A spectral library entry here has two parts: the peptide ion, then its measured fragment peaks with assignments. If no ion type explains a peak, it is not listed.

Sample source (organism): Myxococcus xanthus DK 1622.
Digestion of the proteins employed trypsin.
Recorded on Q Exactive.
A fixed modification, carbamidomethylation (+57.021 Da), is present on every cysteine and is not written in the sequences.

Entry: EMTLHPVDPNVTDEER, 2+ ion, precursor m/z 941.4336
1270.590 : 100 (y11+); 959.442 : 86 (y8+); 612.281 : 33 (b5+); 584.287 : 23 (a5+); 923.435 : 13 (b8+); 704.328 : 13 (y12++); 344.128 : 12 (b3-H2O+); 362.136 : 12 (b3+); 932.430 : 11 (precursor-H2O++); 594.269 : 11 (b5-H2O+)
695.324 : 11 (y12-H2O++); 433.205 : 10 (y3+); 1407.643 : 10 (y12+); 1074.468 : 9 (y9+); 175.119 : 8 (y1+); 304.161 : 8 (y2+); 457.211 : 6 (b4-H2O+); 635.797 : 5 (y11++); 223.155 : 5 (LH-CO internal); 235.119 : 5 (HP internal)
1173.536 : 5 (y10+); 251.151 : 4 (LH internal); 352.197 : 4 (TLH internal); 261.091 : 2 (b2+); 475.225 : 2 (b4+); 905.418 : 2 (b8-H2O+); 649.278 : 2 (y5+); 808.401 : 2 (b7+); 233.094 : 2 (a2+); 197.129 : 2 (PV internal)
449.217 : 2 (HPVD internal); 312.153 : 2 (PVD internal); 1253.566 : 1 (y11-NH3+); 158.093 : 1 (y1-NH3+)
Assignment confidence: very high

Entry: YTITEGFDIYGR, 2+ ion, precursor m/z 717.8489
1057.495 : 100 (y9+); 827.404 : 75 (y7+); 136.076 : 57 (immonium Y); 237.123 : 56 (a2+); 247.108 : 49 (b2-H2O+); 956.448 : 48 (y8+); 265.118 : 46 (b2+); 1170.579 : 43 (y10+); 508.288 : 34 (y4+); 187.144 : 25 (TI-CO internal)
215.139 : 19 (TI internal); 360.192 : 18 (b3-H2O+); 395.203 : 17 (y3+); 623.315 : 14 (y5+); 770.383 : 13 (y6+); 175.119 : 10 (y1+); 1271.625 : 10 (y11+); 232.141 : 10 (y2+); 231.098 : 9 (TE internal); 197.128 : 9 (TI-H2O internal)
938.441 : 8 (y8-H2O+); 461.240 : 7 (b4-H2O+); 298.176 : 7 (TIT-H2O internal); 378.174 : 6 (y3-NH3+); 203.103 : 5 (TE-CO internal); 326.172 : 4 (ITE-H2O internal); 479.248 : 4 (b4+); 288.119 : 4 (TEG internal); 213.087 : 3 (TE-H2O internal); 316.187 : 3 (TIT internal)
1039.482 : 3 (y9-H2O+); 320.124 : 3 (GFD internal); 627.309 : 3 (y11-H2O++); 120.081 : 2 (immonium F); 158.093 : 2 (y1-NH3+); 810.384 : 2 (y7-NH3+); 606.290 : 2 (y5-NH3+); 1152.563 : 2 (y10-H2O+); 102.056 : 2 (immonium E); 187.071 : 1 (EG internal)
344.184 : 1 (ITE internal)
Assignment confidence: very high

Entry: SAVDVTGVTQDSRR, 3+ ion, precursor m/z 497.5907
131.082 : 100 (a2+); 159.077 : 79 (b2+); 617.313 : 72 (y11++); 559.800 : 65 (y10++); 157.097 : 61 (GV internal); 175.119 : 60 (y1+); 510.266 : 58 (y9++); 666.847 : 44 (y12++); 418.252 : 44 (y3+); 183.113 : 32 (VT-H2O internal)
215.103 : 28 (VD internal); 187.108 : 27 (VD-CO internal); 129.102 : 27 (GV-CO internal); 459.741 : 26 (y8++); 258.145 : 20 (b3+); 373.173 : 19 (b4+); 533.279 : 15 (y4+); 143.118 : 14 (AV-CO internal); 745.360 : 13 (y6-NH3+); 515.266 : 13 (y4-H2O+)
209.630 : 12 (y3++); 355.161 : 12 (b4-H2O+); 201.123 : 11 (VT internal); 472.242 : 9 (b5+); 173.128 : 8 (VT-CO internal); 267.143 : 8 (y4++); 112.087 : 8 (immonium R-NH3); 240.134 : 8 (b3-H2O+); 381.695 : 7 (y6++); 516.254 : 7 (y4-NH3+)
400.243 : 6 (y3-H2O+); 901.451 : 6 (y8-NH3+); 702.362 : 6 (y13++); 401.223 : 6 (y3-NH3+); 644.315 : 6 (y5-NH3+); 345.140 : 6 (TQD internal); 608.307 : 5 (y11-H2O++); 608.801 : 5 (y11-NH3++); 171.113 : 5 (AV internal); 1002.491 : 5 (y9-NH3+)
314.172 : 5 (VDV internal); 454.229 : 5 (b5-H2O+); 431.230 : 4 (y7++); 158.092 : 4 (y1-NH3+); 286.141 : 4 (AVD internal); 551.289 : 4 (y10-NH3++); 444.244 : 4 (a5+)
Assignment confidence: very high